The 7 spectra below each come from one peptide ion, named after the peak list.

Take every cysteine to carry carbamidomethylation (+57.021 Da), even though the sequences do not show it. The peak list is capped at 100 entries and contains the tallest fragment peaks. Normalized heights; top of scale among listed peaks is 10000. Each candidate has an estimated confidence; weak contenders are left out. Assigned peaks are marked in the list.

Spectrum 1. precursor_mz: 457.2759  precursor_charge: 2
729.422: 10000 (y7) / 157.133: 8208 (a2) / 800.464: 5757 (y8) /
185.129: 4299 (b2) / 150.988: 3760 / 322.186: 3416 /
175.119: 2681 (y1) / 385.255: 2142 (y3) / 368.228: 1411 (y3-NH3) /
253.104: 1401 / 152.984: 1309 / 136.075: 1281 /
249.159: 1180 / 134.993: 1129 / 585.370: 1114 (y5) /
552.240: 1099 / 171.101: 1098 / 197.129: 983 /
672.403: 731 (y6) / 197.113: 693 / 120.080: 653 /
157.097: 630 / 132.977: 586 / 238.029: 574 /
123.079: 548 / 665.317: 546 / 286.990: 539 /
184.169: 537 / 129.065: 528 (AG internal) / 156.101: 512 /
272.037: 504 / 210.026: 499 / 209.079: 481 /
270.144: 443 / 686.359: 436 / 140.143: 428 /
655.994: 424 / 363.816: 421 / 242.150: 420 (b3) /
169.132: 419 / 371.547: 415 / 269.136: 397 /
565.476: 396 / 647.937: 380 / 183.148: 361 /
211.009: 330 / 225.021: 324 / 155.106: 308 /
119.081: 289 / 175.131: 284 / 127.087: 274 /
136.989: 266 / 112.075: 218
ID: LAGSSLPLR - near certain
Chemical formula: C40H72N12O12; Explained intensity: 55%; Cleavages seen: 6 of 8; Protein match: ATP phosphoribosyltransferase regulatory subunit (hisZ, Q55267); Order not shown by the fragments: S5-L6, P7-L8

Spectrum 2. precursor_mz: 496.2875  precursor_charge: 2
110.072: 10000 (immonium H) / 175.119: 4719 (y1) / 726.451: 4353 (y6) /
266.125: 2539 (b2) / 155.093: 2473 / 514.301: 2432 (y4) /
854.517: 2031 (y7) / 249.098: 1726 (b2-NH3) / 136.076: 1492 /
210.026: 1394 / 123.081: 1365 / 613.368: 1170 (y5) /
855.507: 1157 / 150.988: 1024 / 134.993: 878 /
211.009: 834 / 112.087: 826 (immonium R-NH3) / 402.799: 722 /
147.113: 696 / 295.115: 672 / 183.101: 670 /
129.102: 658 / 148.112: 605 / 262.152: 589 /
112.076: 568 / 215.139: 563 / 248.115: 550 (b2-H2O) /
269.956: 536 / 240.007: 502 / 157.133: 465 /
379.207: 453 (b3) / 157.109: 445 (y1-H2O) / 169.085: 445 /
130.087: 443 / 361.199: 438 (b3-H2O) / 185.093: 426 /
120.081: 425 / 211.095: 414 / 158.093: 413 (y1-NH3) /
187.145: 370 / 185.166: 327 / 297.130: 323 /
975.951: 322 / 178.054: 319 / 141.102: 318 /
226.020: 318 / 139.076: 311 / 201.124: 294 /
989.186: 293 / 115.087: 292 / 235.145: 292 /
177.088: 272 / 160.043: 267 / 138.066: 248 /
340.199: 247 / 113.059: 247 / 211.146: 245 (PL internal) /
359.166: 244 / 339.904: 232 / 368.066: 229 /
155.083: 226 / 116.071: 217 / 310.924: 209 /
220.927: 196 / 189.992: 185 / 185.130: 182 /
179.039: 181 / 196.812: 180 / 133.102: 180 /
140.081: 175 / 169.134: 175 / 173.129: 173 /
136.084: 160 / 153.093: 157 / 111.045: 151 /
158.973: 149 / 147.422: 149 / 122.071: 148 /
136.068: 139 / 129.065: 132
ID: HQLVPLER - near certain
Chemical formula: C44H74N14O12; Explained intensity: 53%; Cleavages seen: 5 of 7; Order not shown by the fragments: P5-E7

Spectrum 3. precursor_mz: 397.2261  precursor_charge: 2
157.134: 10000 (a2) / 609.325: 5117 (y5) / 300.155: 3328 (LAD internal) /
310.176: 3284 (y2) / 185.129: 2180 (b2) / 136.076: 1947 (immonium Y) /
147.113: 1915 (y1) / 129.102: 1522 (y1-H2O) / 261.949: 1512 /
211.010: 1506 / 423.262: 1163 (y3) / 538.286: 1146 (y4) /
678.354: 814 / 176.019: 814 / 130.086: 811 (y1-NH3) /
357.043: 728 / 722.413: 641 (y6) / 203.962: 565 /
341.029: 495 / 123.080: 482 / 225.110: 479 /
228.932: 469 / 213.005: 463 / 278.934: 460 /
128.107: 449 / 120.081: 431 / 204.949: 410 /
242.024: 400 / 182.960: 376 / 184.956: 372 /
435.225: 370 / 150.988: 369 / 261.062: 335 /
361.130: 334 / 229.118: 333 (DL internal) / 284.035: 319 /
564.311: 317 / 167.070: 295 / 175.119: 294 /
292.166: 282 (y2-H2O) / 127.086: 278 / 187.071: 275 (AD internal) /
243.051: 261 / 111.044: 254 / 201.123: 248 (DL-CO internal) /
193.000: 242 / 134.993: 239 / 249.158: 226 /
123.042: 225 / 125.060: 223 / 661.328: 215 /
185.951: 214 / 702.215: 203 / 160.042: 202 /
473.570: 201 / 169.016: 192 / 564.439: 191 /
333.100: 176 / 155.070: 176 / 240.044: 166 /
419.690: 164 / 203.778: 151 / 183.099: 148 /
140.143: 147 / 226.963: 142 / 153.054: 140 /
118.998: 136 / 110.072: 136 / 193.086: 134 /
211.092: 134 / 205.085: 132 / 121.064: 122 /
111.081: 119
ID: ALADLYK - near certain
Chemical formula: C37H60N8O11; Explained intensity: 64%; Cleavages seen: 6 of 6; Order not shown by the fragments: none

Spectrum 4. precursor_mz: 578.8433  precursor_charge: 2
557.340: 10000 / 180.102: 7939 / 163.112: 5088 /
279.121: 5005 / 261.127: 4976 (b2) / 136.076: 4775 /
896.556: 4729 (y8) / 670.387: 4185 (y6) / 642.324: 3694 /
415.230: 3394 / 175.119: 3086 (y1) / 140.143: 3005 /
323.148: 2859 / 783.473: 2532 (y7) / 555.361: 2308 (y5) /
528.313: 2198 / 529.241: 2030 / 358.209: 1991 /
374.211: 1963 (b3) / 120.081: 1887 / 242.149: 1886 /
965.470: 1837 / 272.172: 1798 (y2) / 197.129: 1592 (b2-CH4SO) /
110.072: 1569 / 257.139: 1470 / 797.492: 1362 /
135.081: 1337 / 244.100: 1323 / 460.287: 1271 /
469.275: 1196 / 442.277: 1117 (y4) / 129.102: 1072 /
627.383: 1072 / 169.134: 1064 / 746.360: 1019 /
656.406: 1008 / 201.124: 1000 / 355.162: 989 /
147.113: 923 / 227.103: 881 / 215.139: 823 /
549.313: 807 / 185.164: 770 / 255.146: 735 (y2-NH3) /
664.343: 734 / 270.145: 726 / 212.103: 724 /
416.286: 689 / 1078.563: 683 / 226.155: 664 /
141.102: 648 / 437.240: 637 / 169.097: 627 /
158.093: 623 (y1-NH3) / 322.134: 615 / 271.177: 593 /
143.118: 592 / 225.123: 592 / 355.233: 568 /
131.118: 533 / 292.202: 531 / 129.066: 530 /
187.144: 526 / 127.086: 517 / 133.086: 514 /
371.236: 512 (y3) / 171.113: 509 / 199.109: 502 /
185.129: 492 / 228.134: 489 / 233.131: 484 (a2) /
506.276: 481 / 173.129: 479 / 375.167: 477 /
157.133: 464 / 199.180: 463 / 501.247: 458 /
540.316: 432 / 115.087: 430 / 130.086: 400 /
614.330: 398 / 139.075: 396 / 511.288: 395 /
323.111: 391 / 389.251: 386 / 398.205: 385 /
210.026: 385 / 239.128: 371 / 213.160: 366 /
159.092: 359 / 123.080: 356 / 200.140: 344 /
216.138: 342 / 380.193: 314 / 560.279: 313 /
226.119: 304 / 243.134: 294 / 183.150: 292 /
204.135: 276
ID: LM[Oxidation]LIDIAVPR - near certain
Chemical formula: C52H93N13O14S; Explained intensity: 23%; Cleavages seen: 8 of 9; Protein match: Glutamyl-tRNA reductase (hemA, Q31QY3); Order not shown by the fragments: L1-M2

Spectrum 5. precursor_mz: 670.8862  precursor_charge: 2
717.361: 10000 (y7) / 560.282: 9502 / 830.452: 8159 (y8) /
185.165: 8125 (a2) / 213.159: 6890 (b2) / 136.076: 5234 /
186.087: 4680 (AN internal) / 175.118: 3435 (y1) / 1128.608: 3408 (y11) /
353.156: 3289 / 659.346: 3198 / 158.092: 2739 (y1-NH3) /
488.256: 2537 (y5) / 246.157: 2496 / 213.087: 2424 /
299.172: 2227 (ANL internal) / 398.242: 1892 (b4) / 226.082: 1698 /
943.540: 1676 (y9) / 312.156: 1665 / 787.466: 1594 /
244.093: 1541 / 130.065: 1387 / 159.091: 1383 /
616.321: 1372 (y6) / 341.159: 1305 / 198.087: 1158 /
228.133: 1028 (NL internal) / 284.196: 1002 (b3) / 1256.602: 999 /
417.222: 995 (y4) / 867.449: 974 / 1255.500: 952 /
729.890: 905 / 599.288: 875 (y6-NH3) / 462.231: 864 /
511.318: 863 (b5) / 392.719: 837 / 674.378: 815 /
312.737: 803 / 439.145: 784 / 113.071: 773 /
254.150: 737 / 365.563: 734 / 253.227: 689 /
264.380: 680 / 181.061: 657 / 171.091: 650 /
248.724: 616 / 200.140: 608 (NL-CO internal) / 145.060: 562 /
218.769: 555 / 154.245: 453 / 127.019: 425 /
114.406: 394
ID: LVANLITQAGANR - near certain
Chemical formula: C57H101N19O18; Explained intensity: 54%; Cleavages seen: 9 of 12; Order not shown by the fragments: L1-V2, G10-N12

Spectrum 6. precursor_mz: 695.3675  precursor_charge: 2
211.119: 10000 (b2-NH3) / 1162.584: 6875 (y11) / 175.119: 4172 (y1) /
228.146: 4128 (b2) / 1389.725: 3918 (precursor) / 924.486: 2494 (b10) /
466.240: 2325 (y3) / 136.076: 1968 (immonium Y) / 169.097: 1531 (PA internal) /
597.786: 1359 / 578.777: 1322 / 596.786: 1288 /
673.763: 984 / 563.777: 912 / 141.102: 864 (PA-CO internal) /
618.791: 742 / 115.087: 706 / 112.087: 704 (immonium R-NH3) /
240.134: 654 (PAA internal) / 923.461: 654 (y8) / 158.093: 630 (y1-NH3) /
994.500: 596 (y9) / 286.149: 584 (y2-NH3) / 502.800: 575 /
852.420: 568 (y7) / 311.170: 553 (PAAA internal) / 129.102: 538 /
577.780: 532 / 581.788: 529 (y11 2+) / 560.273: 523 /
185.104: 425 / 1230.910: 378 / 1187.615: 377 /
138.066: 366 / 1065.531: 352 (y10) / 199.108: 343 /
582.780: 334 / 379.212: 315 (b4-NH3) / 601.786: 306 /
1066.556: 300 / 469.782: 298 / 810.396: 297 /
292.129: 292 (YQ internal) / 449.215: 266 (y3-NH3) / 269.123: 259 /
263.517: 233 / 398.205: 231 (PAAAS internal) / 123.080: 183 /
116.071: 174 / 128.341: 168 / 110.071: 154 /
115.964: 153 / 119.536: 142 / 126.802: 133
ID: ARPAAASVAEYQR - near certain
Chemical formula: C59H96N20O19; Explained intensity: 76%; Cleavages seen: 7 of 12; Protein match: Uncharacterized AAA domain-containing protein ycf46 (Synpcc7942_0417, Q31R70); Order not shown by the fragments: A1-R2, S7-E10, Y11-Q12

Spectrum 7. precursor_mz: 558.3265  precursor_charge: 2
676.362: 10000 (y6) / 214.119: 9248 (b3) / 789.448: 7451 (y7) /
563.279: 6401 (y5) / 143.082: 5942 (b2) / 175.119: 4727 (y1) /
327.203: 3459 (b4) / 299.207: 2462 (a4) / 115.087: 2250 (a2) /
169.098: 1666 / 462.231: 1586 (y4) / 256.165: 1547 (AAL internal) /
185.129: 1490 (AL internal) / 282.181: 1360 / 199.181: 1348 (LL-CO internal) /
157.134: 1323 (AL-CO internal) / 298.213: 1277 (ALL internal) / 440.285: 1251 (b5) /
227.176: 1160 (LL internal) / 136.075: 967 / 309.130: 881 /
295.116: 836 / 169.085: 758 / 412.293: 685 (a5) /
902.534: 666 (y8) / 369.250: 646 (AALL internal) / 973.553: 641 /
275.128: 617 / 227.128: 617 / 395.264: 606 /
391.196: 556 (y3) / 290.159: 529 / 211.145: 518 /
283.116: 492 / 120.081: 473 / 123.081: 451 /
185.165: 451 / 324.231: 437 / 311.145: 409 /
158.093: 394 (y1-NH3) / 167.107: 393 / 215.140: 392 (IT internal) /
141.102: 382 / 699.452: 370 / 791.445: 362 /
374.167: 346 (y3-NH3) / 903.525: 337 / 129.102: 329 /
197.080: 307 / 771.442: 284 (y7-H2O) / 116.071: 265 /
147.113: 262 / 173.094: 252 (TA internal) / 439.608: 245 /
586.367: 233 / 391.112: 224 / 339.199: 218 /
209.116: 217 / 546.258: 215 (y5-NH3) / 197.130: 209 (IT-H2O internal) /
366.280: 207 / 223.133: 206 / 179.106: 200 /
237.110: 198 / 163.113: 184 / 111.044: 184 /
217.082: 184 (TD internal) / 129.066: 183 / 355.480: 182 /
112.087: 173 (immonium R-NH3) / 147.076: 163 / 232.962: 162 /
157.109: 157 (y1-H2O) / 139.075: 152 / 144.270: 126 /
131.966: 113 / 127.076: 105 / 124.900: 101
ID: AAALLITATDR - near certain
Chemical formula: C48H86N14O16; Explained intensity: 78%; Cleavages seen: 8 of 10; Order not shown by the fragments: T9-D10

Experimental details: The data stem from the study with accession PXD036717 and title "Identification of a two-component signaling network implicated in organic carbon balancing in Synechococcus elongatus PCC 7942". Source species: Synechococcus elongatus PCC 7942 = FACHB-805. The peptides come from proteins digested with trypsin. Instrument | Q Exactive. Fragments with a clear isotope pattern were recalculated as singly charged ions.